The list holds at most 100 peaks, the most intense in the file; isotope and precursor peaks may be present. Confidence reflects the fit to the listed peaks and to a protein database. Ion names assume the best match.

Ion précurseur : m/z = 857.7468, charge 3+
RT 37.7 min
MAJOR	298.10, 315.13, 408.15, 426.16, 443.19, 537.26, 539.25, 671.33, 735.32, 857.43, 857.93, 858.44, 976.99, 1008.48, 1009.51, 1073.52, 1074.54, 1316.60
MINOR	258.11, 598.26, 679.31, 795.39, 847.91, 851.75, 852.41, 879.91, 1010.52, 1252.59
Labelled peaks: y4 at 598.26, y5 +H at 735.32, y8 +PQL at 1073.52, y8++ at 537.26, y10 +NE at 1316.60, y16++ at 879.91, y19++ +GTV at 1008.48, b3 +QGE at 315.13, b4 +Q at 443.19, y10-CH4SO at 1252.59, y16-CH4SO++ at 847.91, b3-NH3 at 298.10, b4-NH3 at 426.16, b5-NH3 at 539.25, b8-H2O at 795.39, b9-H2O at 852.41, p-H2O+++ at 851.75, internal EQ at 258.11
Proposed peptides:
  QGEQLGTVGATGGVNEPQLHFEM(ox)R, probability 90%
Formula: C108H171N33O38S
Error: +0.1 ppm
Cleavages seen: 8 of 23
From protein: Cell division protein DipM (dipM, A0A0H3C9Q9)
Residues: 566-589
Taxon: Caulobacter vibrioides
Observed mass: 2570.219 Da

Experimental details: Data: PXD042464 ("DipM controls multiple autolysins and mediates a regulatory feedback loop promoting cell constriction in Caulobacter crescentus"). This one is from Caulobacter vibrioides. Conditions of this sample: strain: NA1000 derivative; material: cells; extract: anti-FLAG co-immunoprecipitation after formaldehyde crosslinking. The digestion used trypsin. Setup: Q Exactive Plus, HCD.